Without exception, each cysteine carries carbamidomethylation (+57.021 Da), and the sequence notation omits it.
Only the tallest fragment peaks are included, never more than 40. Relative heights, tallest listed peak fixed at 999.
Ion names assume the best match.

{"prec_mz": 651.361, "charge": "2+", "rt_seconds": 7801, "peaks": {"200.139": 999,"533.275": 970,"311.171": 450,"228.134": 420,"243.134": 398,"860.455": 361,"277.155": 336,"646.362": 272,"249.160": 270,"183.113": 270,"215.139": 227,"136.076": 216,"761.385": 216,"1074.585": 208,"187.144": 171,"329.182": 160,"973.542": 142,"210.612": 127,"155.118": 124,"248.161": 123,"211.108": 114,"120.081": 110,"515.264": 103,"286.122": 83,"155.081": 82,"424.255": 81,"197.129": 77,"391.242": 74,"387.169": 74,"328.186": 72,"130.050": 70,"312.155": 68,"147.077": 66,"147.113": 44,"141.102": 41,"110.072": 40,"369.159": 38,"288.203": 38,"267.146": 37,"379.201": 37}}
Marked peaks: y1 147.113, y2 248.161, y3 379.201, y5 533.275, y6 646.362, y7 761.385, y8 860.455, y9 973.542, y10 1074.585, b2 228.134, b3 329.182, y5-H2O 515.264, b2-NH3 211.108, b3-H2O 311.171, b3-NH3 312.155, b4-H2O 424.255, a2 200.139, internal PG 155.081, internal LT-CO 187.144, internal LT-H2O 197.129, internal LT 215.139, internal PGM 286.122, internal LVD 328.186, internal PGMT 387.169
First choice: NLTLVDLPGMTK [0.99]
Mods: none
Chemical formula: C57H100N14O18S
Monoisotopic mass: 1300.7061 Da
Backbone bonds with an ion: 9 of 11
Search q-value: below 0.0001
Observed mass: 1300.707 Da
Peptide ends: one end was not made by the enzyme

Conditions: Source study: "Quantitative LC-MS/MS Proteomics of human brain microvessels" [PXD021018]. The sample derives from Homo sapiens. Experimental condition: material: brain microvessels; extract: tryptic peptides (FASP). Peptides were generated by digestion with trypsin. Setup: Q Exactive HF, HCD.